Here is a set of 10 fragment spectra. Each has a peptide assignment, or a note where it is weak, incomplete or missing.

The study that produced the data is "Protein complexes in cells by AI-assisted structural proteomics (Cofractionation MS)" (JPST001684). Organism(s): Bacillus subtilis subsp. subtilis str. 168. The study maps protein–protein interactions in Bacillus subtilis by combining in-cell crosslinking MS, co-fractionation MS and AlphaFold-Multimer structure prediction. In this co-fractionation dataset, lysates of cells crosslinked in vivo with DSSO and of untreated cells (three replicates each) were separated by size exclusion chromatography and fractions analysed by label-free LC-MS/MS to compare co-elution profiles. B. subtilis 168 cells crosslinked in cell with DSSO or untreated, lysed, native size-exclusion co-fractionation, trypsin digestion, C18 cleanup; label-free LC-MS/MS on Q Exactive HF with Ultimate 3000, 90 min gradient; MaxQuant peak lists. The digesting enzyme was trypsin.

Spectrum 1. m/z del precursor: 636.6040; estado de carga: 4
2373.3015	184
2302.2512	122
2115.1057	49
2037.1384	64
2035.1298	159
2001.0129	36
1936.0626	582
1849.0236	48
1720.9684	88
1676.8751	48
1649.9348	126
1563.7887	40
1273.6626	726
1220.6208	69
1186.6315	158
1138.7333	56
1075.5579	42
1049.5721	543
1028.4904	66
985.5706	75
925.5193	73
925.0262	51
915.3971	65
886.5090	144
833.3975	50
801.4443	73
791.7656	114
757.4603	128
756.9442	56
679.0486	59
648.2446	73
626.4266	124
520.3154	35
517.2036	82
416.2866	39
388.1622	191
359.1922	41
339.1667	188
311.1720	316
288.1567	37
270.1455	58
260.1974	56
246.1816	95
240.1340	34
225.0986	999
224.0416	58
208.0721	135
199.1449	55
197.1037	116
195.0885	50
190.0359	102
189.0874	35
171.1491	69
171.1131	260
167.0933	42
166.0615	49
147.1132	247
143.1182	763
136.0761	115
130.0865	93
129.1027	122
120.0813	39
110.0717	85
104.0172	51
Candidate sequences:
- GLAD(-18.01)GLVSGAAHSTADTVRPALQIIK - 0.35
- none of these - 0.65
Assignments: 147.11 y1 | 260.20 y2 | 1138.73 y10 | 756.94 y14²⁺ | 1649.93 y15 | 1720.97 y16 | 1849.02 y18 | 925.03 y18²⁺ | 1936.06 y19 | 2035.13 y20 | 679.05 y20³⁺ | 2302.25 y23 | 2373.30 y24 | 791.77 y24³⁺ | 171.11 b2 | 339.17 b4 | 129.10 y1-H2O | 130.09 y1-NH3 | 143.12 a2 | 311.17 a4 | 110.07 imm. H

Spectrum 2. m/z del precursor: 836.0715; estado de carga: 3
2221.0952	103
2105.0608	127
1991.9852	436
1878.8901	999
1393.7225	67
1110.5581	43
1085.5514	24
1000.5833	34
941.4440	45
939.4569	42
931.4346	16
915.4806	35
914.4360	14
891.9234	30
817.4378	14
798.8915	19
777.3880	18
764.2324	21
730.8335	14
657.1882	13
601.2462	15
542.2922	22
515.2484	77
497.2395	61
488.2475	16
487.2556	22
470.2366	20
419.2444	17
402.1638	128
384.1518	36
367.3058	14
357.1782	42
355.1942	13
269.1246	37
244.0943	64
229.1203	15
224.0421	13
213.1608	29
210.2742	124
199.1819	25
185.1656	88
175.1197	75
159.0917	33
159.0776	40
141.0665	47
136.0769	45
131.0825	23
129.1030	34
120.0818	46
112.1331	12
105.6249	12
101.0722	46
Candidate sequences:
- GTQDILPGESDRWQFVEQ(+0.98)IMR - 0.45
- GTQDILPGESDRWQ(+0.98)FVEQIMR - 0.40
- none of these - 0.15
The doubt is over which residue is modified.
Assignments (best match): 175.12 y1 | 419.24 y3 | 1393.72 y10 | 1878.89 y15 | 1991.99 y16 | 2105.06 y17 | 1110.56 y18²⁺ | 159.08 b2 | 402.16 b4 | 515.25 b5 | 931.43 y15-NH3²⁺ | 141.07 b2-H2O | 269.12 b3-H2O | 384.15 b4-H2O | 497.24 b5-H2O | 131.08 a2 | 487.26 a5 | 229.12 int DI | 244.09 int QD | 357.18 int QDI | 101.07 imm. Q | 120.08 imm. F | 159.09 imm. W

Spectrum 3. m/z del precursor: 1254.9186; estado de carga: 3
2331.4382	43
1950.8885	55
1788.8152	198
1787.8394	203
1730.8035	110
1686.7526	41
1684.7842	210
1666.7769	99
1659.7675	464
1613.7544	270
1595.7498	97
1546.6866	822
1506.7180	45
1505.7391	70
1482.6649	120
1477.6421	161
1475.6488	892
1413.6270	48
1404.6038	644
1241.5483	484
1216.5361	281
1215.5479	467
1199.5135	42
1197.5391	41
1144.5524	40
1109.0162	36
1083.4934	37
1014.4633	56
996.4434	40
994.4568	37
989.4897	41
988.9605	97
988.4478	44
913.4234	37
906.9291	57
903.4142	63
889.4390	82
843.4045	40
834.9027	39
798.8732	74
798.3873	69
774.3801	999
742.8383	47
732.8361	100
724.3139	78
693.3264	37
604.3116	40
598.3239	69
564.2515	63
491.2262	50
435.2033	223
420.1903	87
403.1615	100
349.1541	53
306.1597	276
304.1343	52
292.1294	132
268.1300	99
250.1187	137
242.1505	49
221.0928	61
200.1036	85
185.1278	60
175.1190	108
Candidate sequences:
- AMTNLASHSTSNPTSIAQYGAIAAYN(-17.03)GPSEPLEEMR - 0.70
- none of these - 0.30
Assignments: 175.12 y1 | 306.16 y2 | 435.20 y3 | 564.25 y4 | 774.38 y6 | 903.41 y7 | 1144.55 y10 | 1241.55 y11 | 1404.60 y12 | 1475.65 y13 | 1546.69 y14 | 1659.77 y15 | 1730.80 y16 | 1787.84 y17 | 1950.89 y18 | 304.13 b3 | 913.42 b9 | 1014.46 b10 | 1215.55 b12 | 1413.63 b14 | 1613.75 b16 | 1684.78 b17 | 906.93 b18²⁺ | 988.45 b19²⁺ | 1109.02 b22²⁺ | 996.44 b10-H2O | 1083.49 b11-H2O | 1197.54 b12-H2O | 1482.66 b15-H2O | 1595.75 b16-H2O | 798.39 b16-H2O²⁺ | 798.87 b16-NH3²⁺ | 1666.78 b17-H2O | 185.13 int LA | 200.10 int AQ | 221.09 int YG | 242.15 int GAI | 292.13 int QY | 403.16 int AAYN(-17.03) | 420.19 int AQYG

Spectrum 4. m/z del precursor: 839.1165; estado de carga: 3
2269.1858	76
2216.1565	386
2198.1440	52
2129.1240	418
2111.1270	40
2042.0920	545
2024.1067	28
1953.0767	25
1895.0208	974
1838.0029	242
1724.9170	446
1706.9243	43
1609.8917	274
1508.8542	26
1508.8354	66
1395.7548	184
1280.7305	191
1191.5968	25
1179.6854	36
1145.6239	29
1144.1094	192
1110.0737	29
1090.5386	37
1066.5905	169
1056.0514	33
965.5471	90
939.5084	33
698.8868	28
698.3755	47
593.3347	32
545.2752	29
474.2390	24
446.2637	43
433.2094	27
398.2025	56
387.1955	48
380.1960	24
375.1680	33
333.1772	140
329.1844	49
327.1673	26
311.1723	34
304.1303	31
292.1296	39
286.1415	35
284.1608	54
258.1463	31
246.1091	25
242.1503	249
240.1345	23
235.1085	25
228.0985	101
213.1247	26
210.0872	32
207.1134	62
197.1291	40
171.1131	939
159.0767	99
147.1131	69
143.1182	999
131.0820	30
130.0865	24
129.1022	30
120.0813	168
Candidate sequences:
- GYAN(+0.98)RPSFLISEIKEM(+15.99)IRFVK - 0.70
- none of these - 0.30
Assignments: 147.11 y1 | 197.13 y3²⁺ | 1066.59 y8 | 1179.69 y9 | 1395.75 y11 | 698.38 y11²⁺ | 1508.85 y12 | 1953.08 y16 | 292.13 b3 | 129.10 y1-H2O | 130.09 y1-NH3 | 1838.00 y15-H2O | 120.08 imm. F

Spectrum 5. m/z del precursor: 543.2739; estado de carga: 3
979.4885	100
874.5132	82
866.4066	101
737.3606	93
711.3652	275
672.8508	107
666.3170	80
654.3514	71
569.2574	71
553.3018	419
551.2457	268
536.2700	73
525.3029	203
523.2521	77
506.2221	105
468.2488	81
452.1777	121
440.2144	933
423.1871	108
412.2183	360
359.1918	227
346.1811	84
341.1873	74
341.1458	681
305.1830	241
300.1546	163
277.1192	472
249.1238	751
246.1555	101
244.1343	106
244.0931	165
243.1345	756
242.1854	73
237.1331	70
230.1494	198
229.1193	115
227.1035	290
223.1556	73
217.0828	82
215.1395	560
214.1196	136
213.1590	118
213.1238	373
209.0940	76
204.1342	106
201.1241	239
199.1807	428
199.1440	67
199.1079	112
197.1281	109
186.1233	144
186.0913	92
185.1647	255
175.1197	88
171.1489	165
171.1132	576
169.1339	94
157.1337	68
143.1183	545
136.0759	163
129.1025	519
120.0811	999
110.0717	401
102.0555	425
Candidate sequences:
- TPELAHLEAQYEAR - 0.65
- none of these - 0.35
Assignments: 175.12 y1 | 246.16 y2 | 666.32 y5 | 737.36 y6 | 866.41 y7 | 979.49 y8 | 199.11 b2 | 171.11 a2 | 300.15 a3 | 102.06 imm. E | 110.07 imm. H | 136.08 imm. Y

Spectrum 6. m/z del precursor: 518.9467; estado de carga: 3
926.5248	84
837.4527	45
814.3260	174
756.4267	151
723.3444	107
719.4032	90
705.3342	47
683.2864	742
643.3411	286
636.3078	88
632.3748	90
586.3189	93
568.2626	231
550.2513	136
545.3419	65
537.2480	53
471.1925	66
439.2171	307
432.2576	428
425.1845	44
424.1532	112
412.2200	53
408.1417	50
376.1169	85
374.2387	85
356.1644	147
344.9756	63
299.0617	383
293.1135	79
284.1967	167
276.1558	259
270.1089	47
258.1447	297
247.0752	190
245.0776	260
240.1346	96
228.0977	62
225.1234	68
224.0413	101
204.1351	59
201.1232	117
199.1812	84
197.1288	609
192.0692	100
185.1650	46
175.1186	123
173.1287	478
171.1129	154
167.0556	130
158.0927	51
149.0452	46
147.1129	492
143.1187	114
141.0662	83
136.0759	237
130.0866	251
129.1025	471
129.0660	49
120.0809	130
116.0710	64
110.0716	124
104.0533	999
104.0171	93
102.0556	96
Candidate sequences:
- N(+0.98)GGGHIVSISSLGSIR - 0.90
Assignments: 175.12 y1 | 432.26 y4 | 545.34 y5 | 632.37 y6 | 719.40 y7 | 424.15 b5 | 537.25 b6 | 636.31 b7 | 723.34 b8 | 158.09 y1-NH3 | 705.33 b8-H2O | 110.07 imm. H

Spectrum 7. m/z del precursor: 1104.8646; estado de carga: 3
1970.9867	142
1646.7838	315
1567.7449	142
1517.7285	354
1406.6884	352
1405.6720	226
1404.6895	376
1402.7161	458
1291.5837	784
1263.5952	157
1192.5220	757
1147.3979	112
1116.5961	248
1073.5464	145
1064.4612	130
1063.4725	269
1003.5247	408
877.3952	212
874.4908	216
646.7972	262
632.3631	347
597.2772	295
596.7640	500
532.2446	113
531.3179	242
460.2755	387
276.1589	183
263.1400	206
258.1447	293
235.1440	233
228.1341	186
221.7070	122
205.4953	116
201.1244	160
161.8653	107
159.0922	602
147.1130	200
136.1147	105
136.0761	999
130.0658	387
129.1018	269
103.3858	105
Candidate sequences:
- QRFEAMNWEVLYVEDGN(+0.98)NIEELTAAIEK - 0.65
- QRFEAMNWEVLYVEDGNN(+0.98)IEELTAAIEK - 0.30
The doubt is over which residue is modified.
Assignments (best match): 147.11 y1 | 276.16 y2 | 460.28 y4 | 531.32 y5 | 632.36 y6 | 874.49 y8 | 1003.52 y9 | 1116.60 y10 | 1402.72 y13 | 1517.73 y14 | 1646.78 y15 | 877.40 b7 | 1063.47 b8 | 532.24 b8²⁺ | 1192.52 b9 | 596.76 b9²⁺ | 1291.58 b10 | 1404.69 b11 | 1567.74 b12 | 129.10 y1-H2O | 258.14 y2-H2O | 130.07 y2-NH3²⁺ | 1263.60 a10 | 228.13 int NI | 235.14 int YV-CO | 263.14 int YV | 136.08 imm. Y | 159.09 imm. W

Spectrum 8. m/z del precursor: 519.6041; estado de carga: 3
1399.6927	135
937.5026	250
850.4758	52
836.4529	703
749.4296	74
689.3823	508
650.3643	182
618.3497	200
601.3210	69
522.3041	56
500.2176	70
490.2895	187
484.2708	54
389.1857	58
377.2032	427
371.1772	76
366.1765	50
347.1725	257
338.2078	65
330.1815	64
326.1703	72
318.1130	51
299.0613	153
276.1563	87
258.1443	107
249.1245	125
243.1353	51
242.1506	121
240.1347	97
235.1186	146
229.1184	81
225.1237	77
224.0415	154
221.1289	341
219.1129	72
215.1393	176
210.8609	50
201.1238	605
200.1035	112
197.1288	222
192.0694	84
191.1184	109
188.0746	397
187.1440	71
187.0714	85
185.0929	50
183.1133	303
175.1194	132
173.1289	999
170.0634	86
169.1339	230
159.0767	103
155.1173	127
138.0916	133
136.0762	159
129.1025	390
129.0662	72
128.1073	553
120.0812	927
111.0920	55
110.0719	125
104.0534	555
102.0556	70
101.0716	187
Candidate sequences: not identified

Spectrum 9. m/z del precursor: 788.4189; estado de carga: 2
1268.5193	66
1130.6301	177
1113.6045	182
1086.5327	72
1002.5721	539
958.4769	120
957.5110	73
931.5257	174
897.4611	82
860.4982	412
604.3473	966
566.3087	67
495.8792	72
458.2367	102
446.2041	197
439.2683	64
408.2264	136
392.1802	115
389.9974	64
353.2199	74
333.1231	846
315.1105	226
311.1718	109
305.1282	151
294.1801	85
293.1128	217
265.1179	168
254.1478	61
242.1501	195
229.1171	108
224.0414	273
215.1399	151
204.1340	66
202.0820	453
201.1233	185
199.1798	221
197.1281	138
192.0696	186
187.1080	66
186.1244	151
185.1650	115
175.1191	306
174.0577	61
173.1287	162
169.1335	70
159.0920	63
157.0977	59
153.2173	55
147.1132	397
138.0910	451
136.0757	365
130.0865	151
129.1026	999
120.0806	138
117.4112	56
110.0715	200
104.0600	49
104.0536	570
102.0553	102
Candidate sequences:
- NSMLQAAAGKPVNFK - 0.99
Peptide ends: one end was not made by the enzyme
Assignments: 147.11 y1 | 294.18 y2 | 408.23 y3 | 604.35 y5 | 860.50 y8 | 931.53 y9 | 1002.57 y10 | 1130.63 y11 | 202.08 b2 | 333.12 b3 | 446.20 b4 | 129.10 y1-H2O | 130.09 y1-NH3 | 1113.60 y11-NH3 | 315.11 b3-H2O | 305.13 a3 | 169.13 int PV-CO | 186.12 int GK | 197.13 int PV | 242.15 int LQ | 311.17 int PVN | 439.27 int KPVN | 458.24 int PVNF | 104.05 imm. M | 120.08 imm. F

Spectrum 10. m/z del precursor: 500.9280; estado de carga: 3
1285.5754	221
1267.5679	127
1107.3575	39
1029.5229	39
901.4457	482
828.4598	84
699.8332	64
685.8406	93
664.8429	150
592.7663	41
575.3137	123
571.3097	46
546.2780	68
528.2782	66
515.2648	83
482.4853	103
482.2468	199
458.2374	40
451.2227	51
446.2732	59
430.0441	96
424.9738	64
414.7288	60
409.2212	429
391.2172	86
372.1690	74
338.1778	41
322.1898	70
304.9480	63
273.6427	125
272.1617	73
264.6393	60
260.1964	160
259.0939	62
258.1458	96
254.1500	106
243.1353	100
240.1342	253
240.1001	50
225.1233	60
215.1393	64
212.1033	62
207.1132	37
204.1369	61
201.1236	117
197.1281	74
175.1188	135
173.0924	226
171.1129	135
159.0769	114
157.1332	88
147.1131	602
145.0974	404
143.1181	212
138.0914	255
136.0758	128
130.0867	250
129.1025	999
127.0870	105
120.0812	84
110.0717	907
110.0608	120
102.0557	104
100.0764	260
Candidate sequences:
- ATGLEKPEFHTE(+14.02)K - 0.90
Assignments: 147.11 y1 | 391.22 y3 | 528.28 y4 | 264.64 y4²⁺ | 338.18 y5²⁺ | 901.45 y7 | 451.22 y7²⁺ | 1029.52 y8 | 515.26 y8²⁺ | 664.84 y11²⁺ | 173.09 b2 | 129.10 y1-H2O | 130.09 y1-NH3 | 272.16 y2-H2O | 212.10 b3-H2O | 145.10 a2 | 102.06 imm. E | 110.07 imm. H | 120.08 imm. F